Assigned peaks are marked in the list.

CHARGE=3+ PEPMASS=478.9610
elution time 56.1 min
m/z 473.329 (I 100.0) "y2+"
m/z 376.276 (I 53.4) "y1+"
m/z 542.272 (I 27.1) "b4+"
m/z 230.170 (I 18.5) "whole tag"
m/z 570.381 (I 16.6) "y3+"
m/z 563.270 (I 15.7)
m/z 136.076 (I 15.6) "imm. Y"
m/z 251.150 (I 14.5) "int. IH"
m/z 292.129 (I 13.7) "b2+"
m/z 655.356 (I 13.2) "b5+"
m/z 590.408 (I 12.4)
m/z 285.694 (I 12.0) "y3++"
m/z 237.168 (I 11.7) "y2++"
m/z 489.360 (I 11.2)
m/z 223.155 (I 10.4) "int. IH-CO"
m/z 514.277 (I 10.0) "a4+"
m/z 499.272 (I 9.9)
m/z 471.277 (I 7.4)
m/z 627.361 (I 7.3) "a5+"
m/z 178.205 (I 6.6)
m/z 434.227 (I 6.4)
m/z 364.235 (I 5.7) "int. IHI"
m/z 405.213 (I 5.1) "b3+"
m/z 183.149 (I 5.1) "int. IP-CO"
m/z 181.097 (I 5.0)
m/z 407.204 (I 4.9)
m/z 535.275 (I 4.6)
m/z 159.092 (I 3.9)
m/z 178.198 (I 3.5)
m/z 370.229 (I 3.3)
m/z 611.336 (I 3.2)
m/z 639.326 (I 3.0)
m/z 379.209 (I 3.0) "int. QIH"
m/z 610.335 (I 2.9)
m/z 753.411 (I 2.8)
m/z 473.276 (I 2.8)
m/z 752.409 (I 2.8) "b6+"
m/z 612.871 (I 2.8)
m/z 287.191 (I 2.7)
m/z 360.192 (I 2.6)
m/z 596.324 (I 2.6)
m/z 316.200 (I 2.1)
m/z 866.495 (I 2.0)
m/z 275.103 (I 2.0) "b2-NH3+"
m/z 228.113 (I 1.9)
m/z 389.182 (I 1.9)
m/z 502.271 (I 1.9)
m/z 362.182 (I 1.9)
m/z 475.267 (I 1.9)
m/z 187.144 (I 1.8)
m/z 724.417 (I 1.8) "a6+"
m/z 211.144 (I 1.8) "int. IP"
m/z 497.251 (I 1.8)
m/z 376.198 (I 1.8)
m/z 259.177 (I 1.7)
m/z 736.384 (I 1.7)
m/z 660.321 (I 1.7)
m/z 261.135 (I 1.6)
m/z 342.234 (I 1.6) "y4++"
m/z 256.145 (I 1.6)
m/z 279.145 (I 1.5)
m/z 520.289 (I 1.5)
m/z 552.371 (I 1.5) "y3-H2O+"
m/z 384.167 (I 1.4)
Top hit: YQIHIPLPPK[TMT6plex] - 0.99
Calculated mass: 1433.8598 Da; Precursor error: +1.0 ppm; Matched intensity: 70%; Bond coverage: 8 of 9; Source protein: 26S proteasome regulatory subunit 7 (Psmc2, P46471); Protein positions: 147-156; Taxon: Mus musculus; Observed mass: 1433.861 Da; Residues whose order the peaks leave open: Y1-Q2

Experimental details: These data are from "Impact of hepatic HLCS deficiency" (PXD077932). The sample is from Mus musculus. Sample details: run type: fraction series; material: liver; genotype: Hlcs floxed; time: 24 h fasted; tmt mix: eGFP-injected control and iCre-injected Hlcs liver knockout; fraction: 7. Digestion enzyme: trypsin. Instrument: Orbitrap Fusion Lumos, HCD.